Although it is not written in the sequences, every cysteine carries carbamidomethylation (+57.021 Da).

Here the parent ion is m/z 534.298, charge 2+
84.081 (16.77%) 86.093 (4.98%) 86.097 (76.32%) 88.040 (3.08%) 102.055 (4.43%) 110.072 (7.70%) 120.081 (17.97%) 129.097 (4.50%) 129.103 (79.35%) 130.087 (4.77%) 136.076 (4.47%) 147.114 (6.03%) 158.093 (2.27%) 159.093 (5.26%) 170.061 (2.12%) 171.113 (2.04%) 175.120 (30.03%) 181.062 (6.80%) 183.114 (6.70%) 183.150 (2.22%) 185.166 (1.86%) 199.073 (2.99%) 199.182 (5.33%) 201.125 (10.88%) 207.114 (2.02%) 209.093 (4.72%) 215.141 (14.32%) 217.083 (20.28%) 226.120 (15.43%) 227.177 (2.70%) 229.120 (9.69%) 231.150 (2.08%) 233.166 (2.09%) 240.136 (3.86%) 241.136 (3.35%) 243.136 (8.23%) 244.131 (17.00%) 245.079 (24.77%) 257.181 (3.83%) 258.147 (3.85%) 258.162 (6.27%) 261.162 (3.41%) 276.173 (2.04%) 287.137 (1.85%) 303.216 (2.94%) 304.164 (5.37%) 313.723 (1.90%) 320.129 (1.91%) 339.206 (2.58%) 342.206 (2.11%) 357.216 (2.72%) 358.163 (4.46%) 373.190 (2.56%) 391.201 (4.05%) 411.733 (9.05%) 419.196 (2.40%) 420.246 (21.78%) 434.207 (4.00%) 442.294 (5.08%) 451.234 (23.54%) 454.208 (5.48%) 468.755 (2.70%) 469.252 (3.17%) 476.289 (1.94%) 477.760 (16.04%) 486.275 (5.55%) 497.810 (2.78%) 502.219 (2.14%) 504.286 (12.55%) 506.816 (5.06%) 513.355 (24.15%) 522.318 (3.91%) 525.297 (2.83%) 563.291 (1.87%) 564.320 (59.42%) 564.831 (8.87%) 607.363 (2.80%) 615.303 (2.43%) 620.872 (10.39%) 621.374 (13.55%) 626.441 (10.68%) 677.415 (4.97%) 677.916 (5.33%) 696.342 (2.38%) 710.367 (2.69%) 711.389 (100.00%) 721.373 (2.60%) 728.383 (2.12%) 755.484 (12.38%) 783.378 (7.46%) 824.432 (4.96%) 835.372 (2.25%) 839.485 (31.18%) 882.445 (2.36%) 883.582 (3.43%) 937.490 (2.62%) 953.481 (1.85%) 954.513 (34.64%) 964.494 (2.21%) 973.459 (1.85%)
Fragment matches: y(1) +R at 175.12; y(2) +E at 304.16; y(3) +F at 451.23; y(4) +L at 564.32; y(5) +F at 711.39; y(6) +K at 839.49; y(6)^2+ at 420.25; y(7) +D at 954.51; y(7)^2+ at 477.76; b(2) +ID at 229.12; b(3) +K at 357.22; b(4) +F at 504.29; y(1)-17 at 158.09; y(2)-17 at 287.14; y(3)-17 at 434.21; y(6)-17^2+ at 411.73; y(7)-17 at 937.49; y(7)-18^2+ at 468.76; b(3)-18 at 339.21; b(4)-18 at 486.28; b(4)-17^2+ at 244.13; a(2) at 201.13; a(4) at 476.29; p-18^2+ at 525.30; internal FL-28 at 233.17; internal FL at 261.16; internal KF at 276.17; internal DKF at 391.20; imm K-17 at 84.08; imm L/I at 86.10; imm D at 88.04; imm E at 102.06; imm F at 120.08; y(7)-18^2+ isotope at 469.25
Ranked matches:
1. IDKFLFER [0.99]
Chemical formula: C51H78N12O13 | Intensity explained: 55% | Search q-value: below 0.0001 | Order taken from the database: none
Likely also present: DEILDEKELPIKR/3 at m/z 533.30, with b(2) at 245.08; y(2) at 303.22; b(3) at 358.16; y(4) at 513.36; y(5) at 626.44; y(6) at 755.48; y(7) at 883.58

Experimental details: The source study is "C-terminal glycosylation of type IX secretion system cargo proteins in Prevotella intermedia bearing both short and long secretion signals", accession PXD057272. Organism: Prevotella intermedia ATCC 25611 = DSM 20706. Sample details: strain: ATCC 25611; medium: brain-heart infusion and tryptic soy broth with hemin, vitamin K and cysteine; time: 24 h growth. Enzyme: trypsin. Instrument used: Orbitrap Fusion Lumos.